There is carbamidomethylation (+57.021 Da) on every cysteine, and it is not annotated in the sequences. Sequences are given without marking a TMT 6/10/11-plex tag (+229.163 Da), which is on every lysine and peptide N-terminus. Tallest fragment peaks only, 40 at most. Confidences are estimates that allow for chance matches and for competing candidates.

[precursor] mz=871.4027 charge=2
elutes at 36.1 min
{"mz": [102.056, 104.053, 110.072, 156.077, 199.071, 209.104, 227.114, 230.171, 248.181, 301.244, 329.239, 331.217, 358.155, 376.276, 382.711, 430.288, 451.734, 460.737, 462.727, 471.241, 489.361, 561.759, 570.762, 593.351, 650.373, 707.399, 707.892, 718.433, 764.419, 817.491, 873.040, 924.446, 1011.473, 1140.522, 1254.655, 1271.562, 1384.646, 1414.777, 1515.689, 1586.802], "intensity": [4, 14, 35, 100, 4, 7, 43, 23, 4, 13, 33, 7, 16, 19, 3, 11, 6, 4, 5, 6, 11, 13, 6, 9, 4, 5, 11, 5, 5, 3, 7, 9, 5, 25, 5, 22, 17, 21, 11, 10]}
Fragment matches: 156.077 (y1) | 227.114 (y2) | 358.155 (y3) | 471.241 (y4) | 331.217 (b1) | 430.288 (b2) | 593.351 (b3) | 650.373 (b4) | 707.399 (b5) | 764.419 (b6) | 924.446 (b7) | 1011.473 (b8) | 1140.522 (b9) | 1271.562 (b10) | 1384.646 (b11) | 1515.689 (b12) | 209.104 (y2-H2O) | 102.056 (E immonium) | 104.053 (M immonium) | 110.072 (H immonium) | 230.171 (cleaved tag)
Potential peptides: {"TVYGGGCSEMLMAH": "99%"}
Mods: only the fixed ones; Formula: C70[13C]4H117N18[15N]O23S3; Theoretical neutral mass: 1740.7836 Da; Precursor mass error: +4.1 ppm; Intensity explained: 67%; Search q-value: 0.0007; Source protein: T-complex protein 1 subunit beta (Cct2, Q5XIM9); Position in protein: 406-419; Protein's organism: Rattus norvegicus; Neutral mass: 1740.791 Da; Order taken from the database: none

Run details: organism=Rattus norvegicus. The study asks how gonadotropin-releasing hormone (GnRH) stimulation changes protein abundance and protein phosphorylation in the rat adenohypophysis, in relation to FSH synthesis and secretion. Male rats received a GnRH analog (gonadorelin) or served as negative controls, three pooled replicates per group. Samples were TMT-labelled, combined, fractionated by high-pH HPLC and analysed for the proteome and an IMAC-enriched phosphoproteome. Conditions of this sample: material: adenohypophysis; multiplexed conditions: negative control and GnRH (gonadorelin) treated. Proteolysis: trypsin. Precursors were fragmented using HCD; instrument: Q Exactive HF.